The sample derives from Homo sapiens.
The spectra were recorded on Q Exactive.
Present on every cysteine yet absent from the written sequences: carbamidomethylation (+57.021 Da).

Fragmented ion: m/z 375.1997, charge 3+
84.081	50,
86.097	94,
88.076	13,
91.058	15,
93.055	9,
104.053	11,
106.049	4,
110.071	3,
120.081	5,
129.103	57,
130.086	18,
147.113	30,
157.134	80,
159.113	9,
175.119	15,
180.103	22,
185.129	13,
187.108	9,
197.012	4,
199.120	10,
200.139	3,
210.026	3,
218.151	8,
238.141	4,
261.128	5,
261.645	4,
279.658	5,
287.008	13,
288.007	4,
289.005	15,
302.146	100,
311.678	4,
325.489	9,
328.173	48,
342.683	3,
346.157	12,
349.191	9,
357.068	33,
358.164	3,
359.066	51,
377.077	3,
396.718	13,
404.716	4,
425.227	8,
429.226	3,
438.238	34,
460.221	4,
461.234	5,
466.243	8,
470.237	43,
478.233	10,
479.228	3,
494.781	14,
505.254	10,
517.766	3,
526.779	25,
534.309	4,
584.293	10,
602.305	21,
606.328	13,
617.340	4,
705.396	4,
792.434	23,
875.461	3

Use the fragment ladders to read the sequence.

Precursor neutral mass is 1122.577 Da (m/z 375.1997, charge state 3+).

Beginning at water plus a proton (19.018), read the y ions from the C-terminus:
y1 147.113: +128.095 = K
y2 218.151: +71.038 = A
y3 349.191: +131.040 = M
y4 478.233: +129.042 = E
y5 606.328: +128.095 = K
y6 705.396: +99.068 = V
y7 792.434: +87.038 = S
From the last y ion to the intact peptide (MH+): 331.15 = an open gap

The steps fix [331.15 Da]SVKEMAK, where a mass stands for residues that they leave open.

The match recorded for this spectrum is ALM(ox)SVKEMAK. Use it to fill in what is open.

ALM(ox) accounts for the 331.15 gap (calc. 331.157).
Calculated mass 1122.578 Da; observed 1122.577 Da.

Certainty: 99%
Annotation: 147.113 y1; 218.151 y2; 349.191 y3; 478.233 y4; 606.328 y5; 705.396 y6; 792.434 y7; 396.718 y7++; 470.237 y8++; 526.779 y9++; 185.129 b2; 129.103 y1-H2O; 130.086 y1-NH3; 200.139 y2-H2O; 460.221 y4-H2O; 875.461 y8-CH4SO; 438.238 y8-CH4SO++; 461.234 y8-H2O++; 494.781 y9-CH4SO++; 157.134 a2; 84.081 imm(K-NH3); 86.097 imm(L/I); 104.053 imm(M); 479.228 y4 M+1